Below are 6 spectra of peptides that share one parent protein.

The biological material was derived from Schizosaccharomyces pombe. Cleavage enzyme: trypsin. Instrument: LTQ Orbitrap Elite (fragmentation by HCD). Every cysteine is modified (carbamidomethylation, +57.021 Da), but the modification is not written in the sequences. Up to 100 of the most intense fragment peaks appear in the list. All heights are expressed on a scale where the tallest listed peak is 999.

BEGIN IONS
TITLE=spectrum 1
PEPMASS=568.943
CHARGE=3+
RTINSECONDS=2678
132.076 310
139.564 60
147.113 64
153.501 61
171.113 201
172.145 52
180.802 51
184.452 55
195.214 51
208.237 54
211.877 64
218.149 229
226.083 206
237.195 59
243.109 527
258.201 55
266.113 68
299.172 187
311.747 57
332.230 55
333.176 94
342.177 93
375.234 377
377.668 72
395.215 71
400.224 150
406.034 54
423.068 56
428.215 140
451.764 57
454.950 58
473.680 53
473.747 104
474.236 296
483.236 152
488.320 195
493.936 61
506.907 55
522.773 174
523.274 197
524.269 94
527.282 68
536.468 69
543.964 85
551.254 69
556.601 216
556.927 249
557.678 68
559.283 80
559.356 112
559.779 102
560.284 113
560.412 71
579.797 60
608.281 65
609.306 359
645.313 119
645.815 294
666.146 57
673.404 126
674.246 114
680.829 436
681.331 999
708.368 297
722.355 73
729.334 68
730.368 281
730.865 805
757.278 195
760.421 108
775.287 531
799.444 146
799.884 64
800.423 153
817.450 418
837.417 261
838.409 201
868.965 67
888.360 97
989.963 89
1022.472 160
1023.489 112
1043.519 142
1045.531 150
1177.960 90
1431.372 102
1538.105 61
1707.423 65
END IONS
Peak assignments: {"375.234": "y3", "400.224": "y8-H2O++", "488.320": "y4", "559.356": "y5", "673.404": "y6", "674.246": "b5", "757.278": "b6-H2O", "760.421": "y7", "775.287": "b6", "799.444": "y8-H2O", "800.423": "y8-NH3", "817.450": "y8", "888.360": "b7"}
Matches:
1. HYEEDTIGSNALTVR (99%)

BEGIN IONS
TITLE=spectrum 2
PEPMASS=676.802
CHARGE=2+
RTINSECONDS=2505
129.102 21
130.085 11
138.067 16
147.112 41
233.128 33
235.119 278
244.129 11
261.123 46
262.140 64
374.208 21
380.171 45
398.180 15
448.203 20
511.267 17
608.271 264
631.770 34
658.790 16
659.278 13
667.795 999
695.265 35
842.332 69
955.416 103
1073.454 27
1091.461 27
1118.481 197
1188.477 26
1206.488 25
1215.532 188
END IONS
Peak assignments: {"129.102": "y1-H2O", "130.085": "y1-NH3", "147.112": "y1", "233.128": "int. PY-CO", "235.119": "b2", "244.129": "y2-H2O", "261.123": "int. PY", "262.140": "y2", "374.208": "int. PYL", "380.171": "b3-H2O", "398.180": "b3", "448.203": "y4", "511.267": "b4", "608.271": "y10++", "667.795": "p-H2O++", "695.265": "y6", "842.332": "y7", "955.416": "y8", "1073.454": "b9-H2O", "1091.461": "b9", "1118.481": "y9", "1188.477": "b10-H2O", "1206.488": "b10", "1215.532": "y10"}
Matches:
1. HPYLFSCGEDK (99%)

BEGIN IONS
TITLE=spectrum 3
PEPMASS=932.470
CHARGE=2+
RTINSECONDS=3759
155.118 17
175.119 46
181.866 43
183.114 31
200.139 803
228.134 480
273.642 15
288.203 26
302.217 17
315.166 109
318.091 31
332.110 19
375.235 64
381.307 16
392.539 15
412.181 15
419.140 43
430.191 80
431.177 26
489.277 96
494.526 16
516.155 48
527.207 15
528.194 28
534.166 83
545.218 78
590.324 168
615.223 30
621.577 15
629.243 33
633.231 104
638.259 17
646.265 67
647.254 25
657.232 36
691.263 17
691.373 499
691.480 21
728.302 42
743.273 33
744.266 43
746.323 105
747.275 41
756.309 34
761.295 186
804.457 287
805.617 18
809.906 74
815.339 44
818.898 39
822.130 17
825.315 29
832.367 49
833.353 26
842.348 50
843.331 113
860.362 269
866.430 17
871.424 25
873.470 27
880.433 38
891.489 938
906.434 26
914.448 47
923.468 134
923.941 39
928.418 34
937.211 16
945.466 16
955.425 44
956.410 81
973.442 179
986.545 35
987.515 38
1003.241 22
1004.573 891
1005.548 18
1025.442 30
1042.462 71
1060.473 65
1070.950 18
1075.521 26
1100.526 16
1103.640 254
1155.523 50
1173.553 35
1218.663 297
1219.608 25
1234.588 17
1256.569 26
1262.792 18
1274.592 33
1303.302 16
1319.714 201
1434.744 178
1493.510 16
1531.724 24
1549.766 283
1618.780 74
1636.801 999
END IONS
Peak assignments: {"175.119": "y1", "200.139": "a2", "228.134": "b2", "288.203": "y2", "315.166": "b3", "318.091": "int. SDD", "332.110": "int. DDT", "375.235": "y3", "412.181": "b4-H2O", "419.140": "int. SDDT", "430.191": "b4", "431.177": "int. ISDD", "489.277": "y4", "527.207": "b5-H2O", "528.194": "b5-NH3", "545.218": "b5", "590.324": "y5", "629.243": "b6-NH3", "646.265": "b6", "691.373": "y6", "744.266": "b7-NH3", "761.295": "b7", "804.457": "y7", "809.906": "y15-H2O++", "818.898": "y15++", "832.367": "a8", "842.348": "b8-H2O", "843.331": "b8-NH3", "860.362": "b8", "873.470": "y8-H2O", "891.489": "y8", "923.468": "p-H2O++", "956.410": "b9-NH3", "973.442": "b9", "1004.573": "y9", "1042.462": "b10-H2O", "1060.473": "b10", "1103.640": "y10", "1173.553": "b11", "1218.663": "y11", "1319.714": "y12", "1434.744": "y13", "1549.766": "y14", "1618.780": "y15-H2O", "1636.801": "y15"}
Matches:
1. NISDDTDVLSLTTNSLR (99%)

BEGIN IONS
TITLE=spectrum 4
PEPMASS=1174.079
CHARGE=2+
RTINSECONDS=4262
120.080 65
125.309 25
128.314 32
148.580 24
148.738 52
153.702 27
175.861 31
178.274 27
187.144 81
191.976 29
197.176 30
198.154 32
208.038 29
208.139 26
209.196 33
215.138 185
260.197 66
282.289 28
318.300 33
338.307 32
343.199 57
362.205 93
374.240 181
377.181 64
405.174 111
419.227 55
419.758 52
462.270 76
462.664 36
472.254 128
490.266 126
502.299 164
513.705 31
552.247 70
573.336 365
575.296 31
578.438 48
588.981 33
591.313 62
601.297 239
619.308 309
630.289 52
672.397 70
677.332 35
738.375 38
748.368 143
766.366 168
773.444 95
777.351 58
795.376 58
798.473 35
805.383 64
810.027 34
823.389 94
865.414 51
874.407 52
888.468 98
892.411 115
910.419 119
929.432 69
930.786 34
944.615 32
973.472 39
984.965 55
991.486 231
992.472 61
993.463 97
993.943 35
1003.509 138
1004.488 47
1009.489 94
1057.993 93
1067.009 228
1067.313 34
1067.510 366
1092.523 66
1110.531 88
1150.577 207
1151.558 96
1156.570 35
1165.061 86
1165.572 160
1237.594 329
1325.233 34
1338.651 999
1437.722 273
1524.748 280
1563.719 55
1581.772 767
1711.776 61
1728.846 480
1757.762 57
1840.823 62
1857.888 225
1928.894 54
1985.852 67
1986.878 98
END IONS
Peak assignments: {"120.080": "imm F", "187.144": "a2", "215.138": "b2", "260.197": "y2", "362.205": "b3", "374.240": "y3", "405.174": "int. FGAE", "419.227": "b4", "462.270": "a5", "472.254": "b5-H2O", "490.266": "b5", "502.299": "y4", "573.336": "y5", "591.313": "a6", "601.297": "b6-H2O", "619.308": "b6", "672.397": "y6", "738.375": "a7", "748.368": "b7-H2O", "766.366": "b7", "773.444": "y7", "805.383": "b8-H2O", "823.389": "b8", "888.468": "y8", "892.411": "b9-H2O", "910.419": "b9", "929.432": "y17++", "984.965": "y19-NH3++", "991.486": "b10-H2O", "993.463": "y19++", "1003.509": "y9", "1009.489": "b10", "1057.993": "y20-H2O++", "1067.009": "y20++", "1067.510": "y20++ M+1", "1092.523": "b11-H2O", "1110.531": "b11", "1150.577": "y10", "1165.061": "p-H2O++", "1165.572": "p-NH3++", "1237.594": "y11", "1338.651": "y12", "1437.722": "y13", "1524.748": "y14", "1581.772": "y15", "1728.846": "y16", "1857.888": "y17", "1928.894": "y18"}
Matches:
1. TLFGAEFGSVTSFDDTVAQNLK (99%)

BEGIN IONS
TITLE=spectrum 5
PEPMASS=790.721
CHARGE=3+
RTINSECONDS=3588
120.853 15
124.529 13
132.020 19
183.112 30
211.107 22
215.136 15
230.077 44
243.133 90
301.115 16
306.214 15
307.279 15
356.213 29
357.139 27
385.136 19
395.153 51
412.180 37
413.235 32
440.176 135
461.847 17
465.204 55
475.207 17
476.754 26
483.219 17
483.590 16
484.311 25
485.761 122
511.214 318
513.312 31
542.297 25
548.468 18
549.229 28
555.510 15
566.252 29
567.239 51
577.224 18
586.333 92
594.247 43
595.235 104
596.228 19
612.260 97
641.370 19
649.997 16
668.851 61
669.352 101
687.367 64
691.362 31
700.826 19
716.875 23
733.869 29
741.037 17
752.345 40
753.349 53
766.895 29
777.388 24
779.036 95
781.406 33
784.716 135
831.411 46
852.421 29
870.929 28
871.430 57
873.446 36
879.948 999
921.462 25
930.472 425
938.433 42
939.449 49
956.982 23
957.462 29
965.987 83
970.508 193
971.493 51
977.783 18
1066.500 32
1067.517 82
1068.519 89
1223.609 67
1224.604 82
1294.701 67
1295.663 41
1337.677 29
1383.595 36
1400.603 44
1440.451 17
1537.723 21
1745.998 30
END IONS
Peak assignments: {"183.112": "a2", "211.107": "b2", "230.077": "int. DN", "301.115": "int. DNA", "412.180": "a4", "440.176": "b4", "465.204": "int. PETH", "476.754": "y8-H2O++", "483.219": "a5", "485.761": "y8++", "511.214": "b5", "542.297": "y9++", "586.333": "y5", "594.247": "b6-H2O", "595.235": "b6-NH3", "612.260": "b6", "687.367": "y6", "700.826": "b13++", "766.895": "y13++", "784.716": "p-H2O+++", "831.411": "y14++", "870.929": "y15-H2O++", "871.430": "y15-NH3++", "873.446": "y7", "879.948": "y15++", "921.462": "y16-H2O++", "930.472": "y16++", "956.982": "y17-H2O++", "957.462": "y17-NH3++", "965.987": "y17++", "970.508": "y8", "1294.701": "y11", "1383.595": "b13-NH3"}
Matches:
1. [-17.0265]-QVDNATPETHPNLPWTPSNLR (99%)

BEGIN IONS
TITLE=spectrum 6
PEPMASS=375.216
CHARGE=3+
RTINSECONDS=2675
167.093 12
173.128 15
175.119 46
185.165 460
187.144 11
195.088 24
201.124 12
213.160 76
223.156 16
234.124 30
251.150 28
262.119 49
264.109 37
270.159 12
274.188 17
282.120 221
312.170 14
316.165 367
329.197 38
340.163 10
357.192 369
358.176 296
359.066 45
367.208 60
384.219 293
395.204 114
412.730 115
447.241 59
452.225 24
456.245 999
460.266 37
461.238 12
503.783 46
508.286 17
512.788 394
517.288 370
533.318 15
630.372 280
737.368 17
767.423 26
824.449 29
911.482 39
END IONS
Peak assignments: {"167.093": "int. GH-CO", "173.128": "int. IS-CO", "175.119": "y1", "185.165": "a2", "195.088": "int. GH", "201.124": "int. IS", "213.160": "b2", "223.156": "int. HL-CO", "251.150": "int. HL", "264.109": "int. SGH-H2O", "274.188": "y2", "282.120": "int. SGH", "357.192": "int. LGW", "384.219": "y6++", "395.204": "int. ISGH", "412.730": "y7++", "447.241": "y8-H2O++", "456.245": "y8++", "460.266": "y3", "503.783": "y9-H2O++", "512.788": "y9++", "517.288": "y4", "630.372": "y5", "767.423": "y6", "824.449": "y7", "911.482": "y8"}
Matches:
1. VISGHLGWVR (99%)

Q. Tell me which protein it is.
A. Pre-mRNA-splicing factor prp5 (prp5, O13615).

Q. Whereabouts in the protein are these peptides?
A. NISDDTDVLSLTTNSLR (6-22), TLFGAEFGSVTSFDDTVAQNLK (26-47), HYEEDTIGSNALTVR (71-85), VISGHLGWVR (158-167), HPYLFSCGEDK (217-227), QVDNATPETHPNLPWTPSNLR (450-470).

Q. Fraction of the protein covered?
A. They cover 20% of the protein, 96 of its 473 residues.